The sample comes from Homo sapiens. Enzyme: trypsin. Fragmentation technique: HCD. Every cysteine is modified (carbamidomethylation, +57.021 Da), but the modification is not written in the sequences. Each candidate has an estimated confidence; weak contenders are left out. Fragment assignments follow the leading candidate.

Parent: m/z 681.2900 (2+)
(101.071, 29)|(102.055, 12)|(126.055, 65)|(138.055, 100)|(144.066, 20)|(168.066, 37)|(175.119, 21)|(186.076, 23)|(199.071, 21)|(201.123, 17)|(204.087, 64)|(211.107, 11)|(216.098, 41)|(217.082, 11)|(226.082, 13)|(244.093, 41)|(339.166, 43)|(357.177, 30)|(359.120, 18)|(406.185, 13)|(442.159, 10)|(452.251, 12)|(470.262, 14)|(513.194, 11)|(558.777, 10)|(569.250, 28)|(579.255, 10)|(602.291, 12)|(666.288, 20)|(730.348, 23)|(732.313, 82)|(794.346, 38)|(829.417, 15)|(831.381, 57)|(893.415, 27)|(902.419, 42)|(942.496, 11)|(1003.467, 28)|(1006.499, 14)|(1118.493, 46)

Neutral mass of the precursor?
The calculation (m/z − 1.00728) × 2 returns 1360.565 Da.

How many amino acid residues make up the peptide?
Residue count: 11.

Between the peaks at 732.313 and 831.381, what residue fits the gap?
Gap: 99.068 | Match: valine (V) | Residue mass: 99.068

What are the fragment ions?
{"imm(E)": 102.055, "y1": 175.119, "a2": 216.098, "b2-H2O": 226.082, "b2": 244.093, "b3": 359.120, "y3": 406.185, "b4-H2O": 442.159, "b5-H2O": 513.194, "y4": 569.250, "y5": 732.313, "y6": 831.381, "y7": 902.419, "y8": 1003.467, "y9": 1118.493}

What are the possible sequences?
(carb)-AEDTAVYYCAR
Match confidence: 0.99

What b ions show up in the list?
b2 and b3.